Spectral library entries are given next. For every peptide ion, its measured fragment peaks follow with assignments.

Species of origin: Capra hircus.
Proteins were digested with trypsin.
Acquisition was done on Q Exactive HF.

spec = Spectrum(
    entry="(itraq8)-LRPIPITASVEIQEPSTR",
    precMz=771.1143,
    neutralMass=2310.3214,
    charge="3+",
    MZ=np.array([101.071, 110.072, 145.099, 147.109, 159.114, 173.093, 175.119, 183.149, 187.107, 203.184, 211.145, 215.141, 227.430, 242.115, 259.141, 287.701, 336.230, 346.174, 378.772, 392.769, 418.295, 419.301, 427.298, 441.296, 443.225, 460.252, 483.840, 497.838, 526.354, 534.364, 539.356, 548.362, 557.367, 561.868, 574.394, 574.874, 583.881, 589.295, 618.392, 627.396, 667.922, 700.331, 717.354, 739.511, 741.456, 756.531, 767.505, 784.532, 830.438, 941.473, 959.480, 966.677, 994.665, 1058.548, 1077.702, 1138.752, 1145.583, 1216.624, 1225.784, 1235.778, 1253.788, 1317.672, 1318.635, 1528.811]),
    abundance=np.array([8, 8, 8, 7, 14, 8, 26, 21, 8, 9, 11, 9, 8, 8, 10, 17, 8, 8, 37, 39, 11, 20, 9, 73, 33, 100, 26, 44, 18, 10, 31, 47, 18, 8, 7, 13, 40, 19, 52, 35, 8, 12, 40, 8, 10, 22, 20, 25, 41, 8, 48, 25, 15, 17, 7, 12, 22, 15, 11, 11, 9, 13, 12, 7]),
    annotation=["imm(Q)", "", "int. TA-CO", "", "int. SV-CO", "int. TA", "y1", "int. PI-CO", "int. SV", "", "int. PI", "int. IT", "", "", "y2-NH3", "b2++", "b3++", "y3-NH3", "", "b4++", "b1", "", "", "b5++", "y4-NH3", "y4", "", "b6++", "", "", "b7-H2O++", "b7++", "b2-NH3", "", "b2", "b8-H2O++", "b8++", "y5", "b9-H2O++", "b9++", "b10-H2O++", "y6-NH3", "y6", "", "b11++", "", "b4-NH3", "b4", "y7", "y8-H2O", "y8", "a6", "b6", "y9", "b7-H2O", "", "y10", "y11", "", "b9-H2O", "b9", "y12", "", ""]
)
Conf.: 99%

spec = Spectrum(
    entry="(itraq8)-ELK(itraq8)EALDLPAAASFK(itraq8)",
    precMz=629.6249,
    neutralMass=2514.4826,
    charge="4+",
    MZ=np.array([102.055, 104.053, 110.071, 127.086, 136.076, 139.087, 141.092, 141.105, 143.109, 145.100, 147.109, 149.117, 153.108, 159.104, 169.097, 175.090, 201.183, 203.183, 205.190, 207.113, 219.193, 221.194, 223.201, 229.118, 240.134, 284.125, 299.695, 305.208, 418.294, 434.250, 451.313, 490.318, 498.851, 519.339, 540.844, 547.336, 554.337, 554.841, 556.367, 589.858, 590.358, 591.885, 598.382, 640.409, 646.900, 650.382, 678.375, 685.413, 695.407, 703.913, 704.414, 746.959, 756.451, 760.957, 791.461, 809.483, 827.487, 845.000, 862.497, 974.579, 975.608, 1103.622, 1187.630, 1261.713]),
    abundance=np.array([6, 15, 8, 3, 3, 5, 6, 10, 3, 5, 11, 5, 4, 4, 15, 3, 16, 20, 10, 8, 14, 15, 8, 3, 9, 3, 5, 11, 9, 11, 35, 14, 3, 3, 4, 26, 3, 21, 3, 3, 21, 3, 10, 8, 7, 3, 25, 12, 4, 12, 100, 3, 5, 25, 10, 5, 3, 5, 12, 3, 4, 7, 3, 3]),
    annotation=["imm(E)", "", "", "", "", "", "", "", "", "", "", "", "", "", "int. PA", "", "", "", "", "", "", "", "", "int. LD", "int. PAA", "", "y2++", "tag ion", "", "b1", "y1", "b3++", "", "a2", "", "b2", "", "b4++", "", "", "b5++", "", "y2", "", "b6++", "", "", "y3", "b7-H2O++", "", "b7++", "", "y4", "b8++", "", "b9++", "y5", "b10++", "", "", "", "", "", ""]
)
Conf.: 99%

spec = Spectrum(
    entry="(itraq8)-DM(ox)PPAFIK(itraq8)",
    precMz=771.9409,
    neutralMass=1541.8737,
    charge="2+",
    MZ=np.array([110.072, 139.087, 141.093, 141.104, 143.105, 145.100, 147.109, 149.117, 157.097, 159.104, 163.112, 165.118, 169.097, 171.166, 175.120, 201.182, 203.183, 205.191, 219.192, 221.194, 223.202, 227.410, 227.435, 233.131, 266.150, 276.213, 298.919, 305.209, 316.167, 322.234, 323.220, 385.225, 412.217, 413.220, 420.236, 451.314, 488.803, 498.310, 503.271, 526.305, 544.314, 564.399, 567.270, 600.319, 612.318, 667.314, 672.411, 711.466, 739.933, 740.417, 755.450, 768.414, 782.507, 832.418, 879.553, 887.487, 915.480, 951.479, 976.611, 979.470, 1028.558, 1059.657, 1092.544, 1174.686]),
    abundance=np.array([6, 6, 10, 7, 3, 9, 17, 7, 5, 7, 7, 6, 6, 4, 4, 35, 28, 16, 21, 24, 6, 6, 5, 4, 8, 3, 3, 9, 6, 6, 5, 8, 4, 15, 100, 31, 5, 4, 29, 6, 5, 11, 20, 6, 3, 3, 12, 7, 8, 6, 6, 11, 4, 6, 15, 9, 17, 5, 22, 5, 6, 5, 4, 19]),
    annotation=["", "", "", "", "", "", "", "", "", "", "", "", "", "", "", "", "", "", "", "", "", "", "", "", "int. PPA", "", "", "tag ion", "", "", "", "", "", "", "b1", "y1", "y6++", "", "b2-CH4SO", "", "", "y2", "b2", "", "", "", "", "y3", "", "", "", "b5-CH4SO", "y4", "b5", "y5", "", "b6-CH4SO", "a6", "y6", "b6", "b7-CH4SO", "", "", ""]
)
Conf.: 99%

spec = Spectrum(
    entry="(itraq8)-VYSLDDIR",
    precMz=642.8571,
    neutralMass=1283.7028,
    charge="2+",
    MZ=np.array([112.087, 136.076, 139.087, 141.092, 143.110, 145.101, 147.109, 149.117, 156.113, 157.097, 158.092, 159.104, 163.111, 173.128, 175.119, 201.124, 201.182, 203.183, 205.190, 218.117, 219.192, 221.193, 223.200, 229.119, 229.155, 251.102, 253.166, 263.139, 271.177, 288.203, 298.187, 304.226, 305.208, 316.150, 319.157, 344.145, 346.176, 350.170, 376.282, 386.205, 403.229, 404.277, 408.193, 431.177, 501.234, 518.259, 539.347, 567.340, 594.238, 631.343, 636.359, 654.375, 718.372, 864.422, 881.436, 882.469, 962.501, 980.504, 997.507, 1120.595, 1124.598, 1136.590, 1138.600, 1142.609]),
    abundance=np.array([3, 7, 3, 6, 3, 5, 7, 2, 4, 1, 5, 4, 3, 2, 33, 6, 7, 7, 3, 1, 3, 2, 1, 2, 1, 2, 2, 1, 8, 100, 2, 5, 7, 2, 1, 3, 1, 2, 6, 2, 11, 21, 2, 3, 2, 3, 2, 6, 2, 2, 3, 4, 6, 2, 14, 4, 1, 19, 7, 1, 1, 1, 5, 4]),
    annotation=["imm(R-NH3)", "imm(Y)", "", "", "", "", "", "", "", "", "y1-NH3", "", "", "int. SL-CO", "y1", "int. SL", "", "", "", "", "", "", "", "int. LD", "", "int. YS", "", "", "y2-NH3", "y2", "", "", "", "int. SLD", "", "int. LDD", "", "", "a1", "y3-NH3", "y3", "b1", "", "int. SLDD", "y4-NH3", "y4", "a2", "b2", "", "y5", "b3-H2O", "b3", "y6", "", "y7", "", "", "", "b6", "", "", "", "", ""]
)
Conf.: 99%